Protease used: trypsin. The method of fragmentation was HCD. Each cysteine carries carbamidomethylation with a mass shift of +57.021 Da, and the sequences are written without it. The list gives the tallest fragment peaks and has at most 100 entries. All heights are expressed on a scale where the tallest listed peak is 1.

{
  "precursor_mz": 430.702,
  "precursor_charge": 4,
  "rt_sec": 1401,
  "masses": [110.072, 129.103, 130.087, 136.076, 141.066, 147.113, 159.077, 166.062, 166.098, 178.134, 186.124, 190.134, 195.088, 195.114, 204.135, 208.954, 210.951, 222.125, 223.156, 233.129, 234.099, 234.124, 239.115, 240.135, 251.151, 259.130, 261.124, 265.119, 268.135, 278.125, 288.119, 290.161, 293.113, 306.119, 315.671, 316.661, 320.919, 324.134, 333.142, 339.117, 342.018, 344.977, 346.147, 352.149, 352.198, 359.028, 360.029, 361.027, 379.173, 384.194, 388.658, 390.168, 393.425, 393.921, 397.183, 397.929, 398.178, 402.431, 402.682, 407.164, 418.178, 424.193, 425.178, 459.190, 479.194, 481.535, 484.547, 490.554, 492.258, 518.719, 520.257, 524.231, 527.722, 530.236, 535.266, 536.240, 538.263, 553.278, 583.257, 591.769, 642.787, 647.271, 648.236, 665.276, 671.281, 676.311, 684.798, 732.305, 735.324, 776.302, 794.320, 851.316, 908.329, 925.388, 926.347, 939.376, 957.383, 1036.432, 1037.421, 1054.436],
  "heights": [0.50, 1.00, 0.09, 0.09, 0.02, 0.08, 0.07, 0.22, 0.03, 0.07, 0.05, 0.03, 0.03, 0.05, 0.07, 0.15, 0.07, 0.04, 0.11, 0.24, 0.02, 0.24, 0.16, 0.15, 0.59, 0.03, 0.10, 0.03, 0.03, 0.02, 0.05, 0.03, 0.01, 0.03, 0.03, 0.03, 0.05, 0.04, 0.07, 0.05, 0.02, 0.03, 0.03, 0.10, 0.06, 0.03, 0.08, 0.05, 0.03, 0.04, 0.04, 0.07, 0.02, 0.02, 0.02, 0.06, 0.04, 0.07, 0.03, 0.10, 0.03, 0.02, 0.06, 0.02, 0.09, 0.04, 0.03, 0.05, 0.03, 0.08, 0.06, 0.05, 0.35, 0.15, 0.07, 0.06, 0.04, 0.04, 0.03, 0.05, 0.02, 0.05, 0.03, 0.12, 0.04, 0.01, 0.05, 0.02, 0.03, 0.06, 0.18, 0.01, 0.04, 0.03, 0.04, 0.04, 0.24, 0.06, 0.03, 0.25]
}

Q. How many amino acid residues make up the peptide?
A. The peptide has 15 residues.

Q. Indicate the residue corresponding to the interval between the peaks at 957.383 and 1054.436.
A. The spacing comes out at 97.053. That corresponds to proline (P), residue mass 97.053.

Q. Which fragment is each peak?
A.
imm. H	110.072
y1-H2O	129.103
y1-NH3	130.087
imm. Y	136.076
y1	147.113
a2	223.156
b2	251.151
int TGE	288.119
b3	352.198
y14++++	402.431
y14++++ M+1	402.682
int HTGE	425.178
y8++	479.194
y13+++	490.554
b5-H2O	520.257
y9++	527.722
y14+++	536.240
b5	538.263
y10-NH3++	583.257
y10++	591.769
y12++	684.798
y13++	735.324
y7	794.320
y8	957.383
y9-NH3	1037.421
y9	1054.436

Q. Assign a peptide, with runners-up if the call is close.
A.
  IHTGEKPYACGQCAK (90%)